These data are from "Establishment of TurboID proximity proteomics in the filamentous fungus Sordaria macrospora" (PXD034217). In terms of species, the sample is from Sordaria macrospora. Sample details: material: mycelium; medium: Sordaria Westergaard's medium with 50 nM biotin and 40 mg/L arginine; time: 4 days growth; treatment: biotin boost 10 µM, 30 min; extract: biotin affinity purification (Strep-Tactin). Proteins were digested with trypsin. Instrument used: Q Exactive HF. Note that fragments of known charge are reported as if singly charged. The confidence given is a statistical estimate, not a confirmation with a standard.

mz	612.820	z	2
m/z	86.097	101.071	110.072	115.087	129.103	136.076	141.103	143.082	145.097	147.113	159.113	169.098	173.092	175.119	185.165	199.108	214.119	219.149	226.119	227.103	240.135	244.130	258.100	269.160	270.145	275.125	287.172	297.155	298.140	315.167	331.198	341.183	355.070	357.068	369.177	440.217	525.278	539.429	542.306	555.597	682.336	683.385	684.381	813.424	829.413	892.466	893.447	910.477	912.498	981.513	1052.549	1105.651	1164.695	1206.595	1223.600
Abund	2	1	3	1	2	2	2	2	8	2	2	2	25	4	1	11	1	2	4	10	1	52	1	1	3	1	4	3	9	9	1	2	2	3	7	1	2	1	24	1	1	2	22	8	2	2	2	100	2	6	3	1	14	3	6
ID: TAAAPEAAPAAGAR (confidence 99%)
Theoretical neutral mass: 1223.6258 Da; Share of listed intensity explained: 84%; Backbone bonds with an ion: 7 of 13; Observed mass: 1223.625 Da
Fragment assignments: 910.477 [y10], 244.130 [b3], 173.092 [b2], 542.306 [y6], 684.381 [y8], 199.108 [int(PE-CO)], 227.103 [int(PE)], 298.140 [int(APE)], 315.167 [b4], 813.424 [y9], 145.097 [a2], 369.177 [int(AAPE)], 981.513 [y11], 287.172 [a4], 226.119 [b3-H2O], 175.119 [y1], 297.155 [b4-H2O], 1052.549 [y12], 893.447 [y10-NH3], 169.098 [int(AP)], 525.278 [y6-NH3], 143.082 [int(AA)], 892.466 [y10-H2O], 141.103 [int(AP-CO)], 115.087 [int(AA-CO)], 214.119 [int(AAA)], 240.135 [int(AAP)]